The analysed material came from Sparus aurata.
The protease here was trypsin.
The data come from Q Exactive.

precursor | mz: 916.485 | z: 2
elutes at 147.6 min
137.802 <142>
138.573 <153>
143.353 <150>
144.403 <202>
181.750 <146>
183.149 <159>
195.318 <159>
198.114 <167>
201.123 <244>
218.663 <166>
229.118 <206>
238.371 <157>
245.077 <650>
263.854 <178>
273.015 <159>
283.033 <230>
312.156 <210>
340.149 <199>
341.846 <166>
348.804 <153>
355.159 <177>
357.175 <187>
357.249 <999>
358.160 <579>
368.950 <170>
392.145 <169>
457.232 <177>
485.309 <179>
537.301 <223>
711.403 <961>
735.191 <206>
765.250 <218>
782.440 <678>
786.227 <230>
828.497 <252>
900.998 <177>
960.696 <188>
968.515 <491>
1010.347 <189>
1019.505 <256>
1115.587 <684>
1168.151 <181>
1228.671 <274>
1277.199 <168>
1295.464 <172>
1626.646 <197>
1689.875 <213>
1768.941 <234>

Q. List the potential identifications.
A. EDLVFIFWAPEGAPLK
Conf.: 99%

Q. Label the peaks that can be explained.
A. internal-DL-CO (201.123), internal-DL (229.118), b2 (245.077), b3-H2O (340.149), internal-APEG (355.159), y3 (357.249), b3 (358.160), b4 (457.232), y5 (485.309), y7 (711.403), y8 (782.440), y9 (968.515), y10 (1115.587), y11 (1228.671)

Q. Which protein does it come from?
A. Cofilin 2 (muscle) (CFL2, A0A671YIH5), residues 97 to 112.

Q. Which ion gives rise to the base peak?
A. The signal at m/z 357.249 is annotated y3: the last 3 residues (PLK), charge 1+.

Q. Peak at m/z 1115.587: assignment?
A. You are looking at y10 at m/z 1115.587, which corresponds to the last 10 residues (FWAPEGAPLK), charge 1+.

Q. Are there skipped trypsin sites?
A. Zero.